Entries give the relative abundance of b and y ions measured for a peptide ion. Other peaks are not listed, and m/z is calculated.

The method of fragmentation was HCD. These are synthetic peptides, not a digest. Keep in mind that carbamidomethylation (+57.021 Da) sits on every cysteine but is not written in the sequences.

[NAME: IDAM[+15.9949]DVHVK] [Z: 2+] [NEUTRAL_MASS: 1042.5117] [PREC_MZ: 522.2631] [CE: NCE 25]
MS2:
147.113/19 y1+
229.118/57 b2+
246.181/16 y2+
300.155/16 b3+
372.689/5 y6++
383.240/19 y3+
408.208/100 y7++
447.191/6 b4+
449.210/3 b8++
465.721/69 y8++
482.309/15 y4+
562.218/7 b5+
597.336/25 y5+
661.286/5 b6+
744.371/30 y6+
798.345/14 b7+
815.408/83 y7+
897.413/19 b8+
930.435/81 y8+
$$$$

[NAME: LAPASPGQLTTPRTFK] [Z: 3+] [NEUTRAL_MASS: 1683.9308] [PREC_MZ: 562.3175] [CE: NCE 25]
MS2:
147.113/7 y1+
185.128/22 b2+
574.825/2 y10++
623.351/33 y11++
648.383/7 y5+
666.867/37 y12++
702.386/24 y13++
750.912/100 y14++
786.431/7 y15++
850.478/6 y7+
$$$$

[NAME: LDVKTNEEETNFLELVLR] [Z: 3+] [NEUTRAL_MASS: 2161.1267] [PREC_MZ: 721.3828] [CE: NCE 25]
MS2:
175.119/32 y1+
229.118/26 b2+
288.203/29 y2+
328.187/8 b3+
371.745/7 y6++
387.271/23 y3+
465.232/17 b8++
500.355/41 y4+
502.300/8 y8++
529.754/16 b9++
580.278/13 b10++
617.346/9 y10++
629.398/100 y5+
710.833/49 b12++
742.482/89 y6+
800.415/15 b7+
831.896/14 b14++
967.515/14 y16++
1003.594/22 y8+
1058.500/12 b9+
1104.641/15 y9+
$$$$

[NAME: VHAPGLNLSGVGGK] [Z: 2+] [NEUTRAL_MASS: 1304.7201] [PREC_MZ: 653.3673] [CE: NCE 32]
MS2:
147.113/2 y1+
204.134/3 y2+
237.135/97 b2+
261.156/8 y3+
308.172/83 b3+
360.224/1 y4+
417.246/6 y5+
499.785/6 y11++
504.278/10 y6+
535.304/6 y12++
575.330/1 b6+
603.833/10 y13++
617.362/5 y7+
689.373/1 b7+
731.405/7 y8+
844.489/3 y9+
901.510/6 y10+
946.510/2 b10+
998.563/100 y11+
1045.579/2 b11+
1069.600/47 y12+
$$$$

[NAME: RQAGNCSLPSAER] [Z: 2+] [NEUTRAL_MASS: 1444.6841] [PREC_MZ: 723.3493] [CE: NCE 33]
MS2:
175.119/100 y1+
285.167/5 b2+
304.162/5 y2+
344.153/3 b6++
375.199/6 y3+
387.669/3 b7++
527.268/8 b5+
559.283/32 y5+
636.294/5 b12++
672.367/9 y6+
687.299/7 b6+
759.400/9 y7+
774.331/19 b7+
887.415/88 b8+
919.430/8 y8+
1071.500/8 b10+
1090.495/14 y10+
1142.537/10 b11+
1161.532/24 y11+
1271.580/54 b12+
1289.590/46 y12+
$$$$

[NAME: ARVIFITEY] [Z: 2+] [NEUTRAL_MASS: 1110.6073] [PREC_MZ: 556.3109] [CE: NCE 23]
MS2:
182.081/69 y1+
228.146/1 b2+
294.187/1 b5++
311.124/19 y2+
327.214/1 b3+
350.729/4 b6++
401.253/10 b7++
412.171/29 y3+
440.298/16 b4+
465.774/9 b8++
525.255/4 y4+
587.366/20 b5+
672.324/5 y5+
700.450/85 b6+
801.498/66 b7+
930.541/100 b8+
$$$$